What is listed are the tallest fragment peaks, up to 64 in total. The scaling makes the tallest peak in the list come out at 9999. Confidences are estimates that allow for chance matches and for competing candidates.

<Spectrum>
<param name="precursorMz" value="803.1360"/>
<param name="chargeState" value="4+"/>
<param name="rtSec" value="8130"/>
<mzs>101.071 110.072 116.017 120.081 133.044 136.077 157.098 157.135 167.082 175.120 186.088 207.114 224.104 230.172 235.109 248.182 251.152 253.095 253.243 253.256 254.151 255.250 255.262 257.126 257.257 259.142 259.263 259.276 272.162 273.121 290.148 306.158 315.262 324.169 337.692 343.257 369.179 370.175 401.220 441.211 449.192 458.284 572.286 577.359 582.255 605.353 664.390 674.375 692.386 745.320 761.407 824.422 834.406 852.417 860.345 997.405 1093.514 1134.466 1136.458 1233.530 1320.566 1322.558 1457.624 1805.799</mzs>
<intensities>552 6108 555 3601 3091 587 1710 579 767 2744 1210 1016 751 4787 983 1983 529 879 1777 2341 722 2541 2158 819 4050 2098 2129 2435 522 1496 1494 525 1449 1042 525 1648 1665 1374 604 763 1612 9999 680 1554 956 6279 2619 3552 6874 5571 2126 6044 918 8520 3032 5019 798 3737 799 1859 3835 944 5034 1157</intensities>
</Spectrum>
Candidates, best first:
1. (+229.16)-IDFSC(+57.02)PSGQAISFIHSVHHDYYEDR, 99%
Mods: a TMT 6/10/11-plex tag on the N-terminus and carbamidomethylation on C5
Error: +8.5 ppm
Backbone bonds with an ion: 15 of 24
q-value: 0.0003
Protein match: Dermatopontin (MGAL_10B003483, A0A8B6EBN9)
Position in protein: 29-53
Taxon: Mytilus galloprovincialis
Precursor neutral mass: 3208.515 Da
Order taken from the database: P6-I14, Y22-E23
Peak annotations: 101.071 is imm(Q), 110.072 is imm(H), 120.081 is imm(F), 133.044 is imm(C(cam)), 136.077 is imm(Y), 175.120 is y1, 186.088 is int GQ, 207.114 is int FS-CO, 230.172 is tag ion, 235.109 is int FS, 251.152 is int IH, 253.095 is int HD, 254.151 is int AIS-H2O, 257.126 is int GQA, 272.162 is int AIS, 273.121 is y2-NH3, 290.148 is y2, 306.158 is int HSV-H2O, 315.262 is a1, 324.169 is int HSV, 343.257 is b1, 370.175 is int PSGQ, 441.211 is int PSGQA, 458.284 is b2, 577.359 is a3, 582.255 is y4, 605.353 is b3, 664.390 is a4, 674.375 is b4-H2O, 692.386 is b4, 745.320 is y5, 824.422 is a5, 834.406 is b5-H2O, 852.417 is b5, 860.345 is y6, 997.405 is y7, 1134.466 is y8, 1233.530 is y9, 1320.566 is y10, 1457.624 is y11

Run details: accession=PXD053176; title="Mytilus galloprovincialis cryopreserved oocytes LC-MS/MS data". Source organism: Mytilus galloprovincialis. Recorded for this sample: material: oocytes; multiplexed conditions: seawater control, DMSO 1.5 M, ethylene glycol 1.5 M, each cryoprotectant with flash freezing or monitored slow freezing; fraction: 8. Protein digestion was performed with trypsin. Acquisition instrument: LTQ Orbitrap Elite.